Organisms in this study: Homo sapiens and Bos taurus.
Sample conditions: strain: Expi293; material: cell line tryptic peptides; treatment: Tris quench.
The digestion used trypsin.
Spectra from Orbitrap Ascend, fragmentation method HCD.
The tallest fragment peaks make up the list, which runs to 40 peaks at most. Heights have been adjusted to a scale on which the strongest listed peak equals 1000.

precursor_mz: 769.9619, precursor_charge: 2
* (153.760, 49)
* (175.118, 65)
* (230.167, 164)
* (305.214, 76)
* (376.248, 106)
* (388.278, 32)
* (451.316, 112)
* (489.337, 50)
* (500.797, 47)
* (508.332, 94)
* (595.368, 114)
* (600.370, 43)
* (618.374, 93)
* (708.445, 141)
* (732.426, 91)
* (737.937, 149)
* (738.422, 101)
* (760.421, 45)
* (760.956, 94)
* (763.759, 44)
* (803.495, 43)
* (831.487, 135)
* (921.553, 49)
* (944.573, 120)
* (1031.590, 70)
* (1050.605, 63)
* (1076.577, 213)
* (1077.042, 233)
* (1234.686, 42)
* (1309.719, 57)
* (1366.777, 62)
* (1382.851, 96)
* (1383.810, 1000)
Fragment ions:
305.214  tag ion
376.248  b1
451.316  y1
489.337  b2
508.332  y2
595.368  y3
600.370  b3-H2O
618.374  b3
708.445  y4
732.426  b4
760.956  parent-H2O²⁺
831.487  b5
921.553  y6
944.573  b6
1031.590  b7
1050.605  y7
Best candidate: [+304.2071]-ALENVLSGK[+304.2071]
How sure: 99%
PTMs: a TMTpro tag on the N-terminus and a TMTpro tag on K9
Elemental formula: C56[13C]14H121N13[15N]4O20
Calculated monoisotopic mass: 1537.9325 Da
Cleavages seen: 8 of 8
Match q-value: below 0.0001
Protein match: NADH dehydrogenase [ubiquinone] 1 alpha subcomplex subunit 2 (NDUFA2, O43678)
Organism: Homo sapiens
Measured neutral mass: 1537.909 Da